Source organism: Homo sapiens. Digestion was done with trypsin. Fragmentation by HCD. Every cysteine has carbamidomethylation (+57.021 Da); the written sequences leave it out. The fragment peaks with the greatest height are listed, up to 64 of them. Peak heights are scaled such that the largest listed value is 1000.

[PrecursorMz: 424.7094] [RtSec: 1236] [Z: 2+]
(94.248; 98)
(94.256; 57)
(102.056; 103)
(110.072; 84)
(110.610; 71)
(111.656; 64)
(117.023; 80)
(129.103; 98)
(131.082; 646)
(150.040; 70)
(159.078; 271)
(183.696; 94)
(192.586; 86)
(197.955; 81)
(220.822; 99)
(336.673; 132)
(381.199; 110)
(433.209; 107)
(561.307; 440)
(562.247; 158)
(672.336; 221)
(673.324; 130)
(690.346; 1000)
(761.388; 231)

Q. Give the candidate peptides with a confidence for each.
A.
#1 SAEEREK (0.90)

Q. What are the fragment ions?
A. imm E 102.06, y1-H2O 129.10, a2 131.08, b2 159.08, y5-H2O++ 336.67, y6++ 381.20, y4 561.31, y5-H2O 672.34, y5-NH3 673.32, y5 690.35, y6 761.39

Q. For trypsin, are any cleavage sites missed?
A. No cut occurred after R5, so the count is 1.

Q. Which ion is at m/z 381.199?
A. mz=381.199; ion=y6++; description=the last 6 residues (AEEREK), charge 2+